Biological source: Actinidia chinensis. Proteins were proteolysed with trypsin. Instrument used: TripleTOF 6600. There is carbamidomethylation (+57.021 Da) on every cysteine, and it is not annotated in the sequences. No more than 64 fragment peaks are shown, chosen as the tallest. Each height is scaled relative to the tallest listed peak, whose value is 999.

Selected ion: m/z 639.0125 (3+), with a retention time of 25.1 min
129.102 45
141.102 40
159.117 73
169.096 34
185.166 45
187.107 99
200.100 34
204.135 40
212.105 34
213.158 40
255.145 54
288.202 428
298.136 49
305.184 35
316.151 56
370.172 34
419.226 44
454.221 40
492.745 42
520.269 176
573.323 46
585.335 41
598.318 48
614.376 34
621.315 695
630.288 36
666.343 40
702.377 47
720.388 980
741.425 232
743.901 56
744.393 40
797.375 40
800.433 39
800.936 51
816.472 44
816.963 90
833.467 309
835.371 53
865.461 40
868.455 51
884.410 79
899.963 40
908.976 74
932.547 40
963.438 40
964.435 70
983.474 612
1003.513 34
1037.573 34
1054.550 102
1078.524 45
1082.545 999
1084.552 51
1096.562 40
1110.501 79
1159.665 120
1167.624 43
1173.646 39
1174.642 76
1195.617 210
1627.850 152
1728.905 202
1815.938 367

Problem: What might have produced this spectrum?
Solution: VSEIRPGEDVIVTTNTGK, probability 99%

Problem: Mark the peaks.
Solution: y2 204.135; y3 305.184; y4 419.226; y5 520.269; y6 621.315; y7 720.388; y8 833.467; y9 932.547; y14++ 743.901; y15++ 800.433; y16 1728.905; y17 1815.938; b2 187.107; b3 316.151; b5 585.335; b8 868.455; b9 983.474; b10 1082.545; b11 1195.617; b11++ 598.318; y1-H2O 129.102; y7-H2O 702.377; y17-NH3++ 899.963; b2-H2O 169.096; b3-H2O 298.136; a10 1054.550; internal VI-CO 185.166; internal VI 213.158; y15++ 13C 800.936

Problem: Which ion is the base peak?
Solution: m/z 1082.545 is identified as b10, representing the first 10 residues (VSEIRPGEDV), charge 1+.